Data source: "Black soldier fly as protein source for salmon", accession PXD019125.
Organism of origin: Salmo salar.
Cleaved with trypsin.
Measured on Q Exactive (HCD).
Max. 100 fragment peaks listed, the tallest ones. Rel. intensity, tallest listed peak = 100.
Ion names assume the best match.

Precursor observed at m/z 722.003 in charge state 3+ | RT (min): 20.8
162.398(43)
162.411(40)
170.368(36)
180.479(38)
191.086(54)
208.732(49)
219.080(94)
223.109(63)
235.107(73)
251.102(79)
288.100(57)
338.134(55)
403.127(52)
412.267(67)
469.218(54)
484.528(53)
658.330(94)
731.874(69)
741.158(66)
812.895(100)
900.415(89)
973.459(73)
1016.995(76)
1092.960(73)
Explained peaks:
- 412.267: y3
- 812.895: y12^2
- 973.459: y15^2
- 1016.995: y16^2
- 219.080: b2
- 288.100: b3-18
- 191.086: a2
- 338.134: int(SSY)
Candidates:
- MSSYAYFVQTC[+57.0215]REEHKK, 0.90
PTMs: carbamidomethylation on C11 | Molecular formula: C94H142N26O29S2 | Theoretical neutral mass: 2162.9877 Da | Explained intensity: 37% | Bond coverage: 4 of 16 | Precursor neutral mass: 2162.987 Da